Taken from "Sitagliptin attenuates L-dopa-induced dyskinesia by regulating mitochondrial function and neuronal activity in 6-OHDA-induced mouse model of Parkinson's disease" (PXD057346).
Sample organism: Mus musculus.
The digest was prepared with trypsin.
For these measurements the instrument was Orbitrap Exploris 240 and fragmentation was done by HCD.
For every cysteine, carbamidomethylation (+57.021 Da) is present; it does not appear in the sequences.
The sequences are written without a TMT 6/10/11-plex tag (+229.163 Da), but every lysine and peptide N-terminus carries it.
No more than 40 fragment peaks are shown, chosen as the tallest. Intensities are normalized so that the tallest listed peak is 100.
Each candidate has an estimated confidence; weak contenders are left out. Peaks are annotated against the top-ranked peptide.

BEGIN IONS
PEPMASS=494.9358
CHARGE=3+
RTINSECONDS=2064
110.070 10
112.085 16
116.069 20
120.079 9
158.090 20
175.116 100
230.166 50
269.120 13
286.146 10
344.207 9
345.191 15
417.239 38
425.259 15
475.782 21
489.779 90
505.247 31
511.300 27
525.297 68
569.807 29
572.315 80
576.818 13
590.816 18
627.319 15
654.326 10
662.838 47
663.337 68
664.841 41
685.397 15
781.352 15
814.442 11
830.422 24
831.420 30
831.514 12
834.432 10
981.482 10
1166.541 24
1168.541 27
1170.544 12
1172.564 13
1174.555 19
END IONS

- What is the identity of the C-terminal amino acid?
  Arginine [R].

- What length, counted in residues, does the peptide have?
  Peptide length = 8 residues.

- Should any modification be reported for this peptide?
  No modifications to list.

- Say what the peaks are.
  175.116 y1
505.247 y4
781.352 y6
569.807 y7(2+)
345.191 b1
425.259 b3(2+)
489.779 b4(2+)
525.297 b5(2+)
590.816 b6(2+)
158.090 y1-17
286.146 y2-17
112.085 imm R-17
120.079 imm F
230.166 cleaved tag

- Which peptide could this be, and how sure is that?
    DKFEAMQR: very high

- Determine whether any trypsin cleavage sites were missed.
  1, namely after K2.

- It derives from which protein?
  Nexilin (Nexn, A0A0G2JEX1), residues 33 to 40.

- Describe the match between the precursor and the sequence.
  Calculation gives m/z 494.9428, hence an error of -14.2 ppm.